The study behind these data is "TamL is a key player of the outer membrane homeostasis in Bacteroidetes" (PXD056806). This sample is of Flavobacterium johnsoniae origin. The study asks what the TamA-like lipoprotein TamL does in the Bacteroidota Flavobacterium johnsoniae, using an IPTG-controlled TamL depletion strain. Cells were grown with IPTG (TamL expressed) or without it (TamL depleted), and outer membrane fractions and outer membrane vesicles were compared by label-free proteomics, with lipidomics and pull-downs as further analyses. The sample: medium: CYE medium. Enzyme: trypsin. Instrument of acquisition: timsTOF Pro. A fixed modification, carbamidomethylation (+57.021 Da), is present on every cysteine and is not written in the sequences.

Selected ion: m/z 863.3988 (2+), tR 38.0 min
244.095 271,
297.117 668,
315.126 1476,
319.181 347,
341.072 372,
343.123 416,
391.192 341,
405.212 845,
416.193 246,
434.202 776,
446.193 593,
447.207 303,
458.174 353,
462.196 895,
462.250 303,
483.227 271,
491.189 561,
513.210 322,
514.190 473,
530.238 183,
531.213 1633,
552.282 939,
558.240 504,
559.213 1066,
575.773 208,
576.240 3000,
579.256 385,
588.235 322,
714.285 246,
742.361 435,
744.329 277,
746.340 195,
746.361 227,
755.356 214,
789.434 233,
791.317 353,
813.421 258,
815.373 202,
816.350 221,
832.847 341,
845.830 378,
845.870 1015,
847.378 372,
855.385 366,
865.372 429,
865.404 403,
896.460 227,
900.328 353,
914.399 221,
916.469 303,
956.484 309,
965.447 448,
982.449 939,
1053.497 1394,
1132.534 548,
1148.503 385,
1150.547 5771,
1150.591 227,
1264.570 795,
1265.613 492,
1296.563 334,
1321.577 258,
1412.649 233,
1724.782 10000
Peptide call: ENAFNPASTNQFSGNK [0.99]
Molecular formula: C73H108N22O27
Precursor error: +4.4 ppm
Explained intensity: 45%
Bonds covered: 8 of 15
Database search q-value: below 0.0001
Source protein: Outer membrane protein beta-barrel domain-containing protein (Fjoh_0072, A5FNV8)
Protein's organism: Flavobacterium johnsoniae
Fragment ions: b2 at 244.095; b3-H2O at 297.117; b3 at 315.126; y4 at 405.212; a4 at 434.202; b4 at 462.196; y9-NH3²⁺ at 483.227; y5 at 552.282; b5-H2O at 558.240; b5-NH3 at 559.213; y11²⁺ at 575.773; b5 at 576.240; b7 at 744.329; b9-H2O at 914.399; y9-NH3 at 965.447; y9 at 982.449; y10 at 1053.497; y11-H2O at 1132.534; y11 at 1150.547; y12 at 1264.570; b12 at 1321.577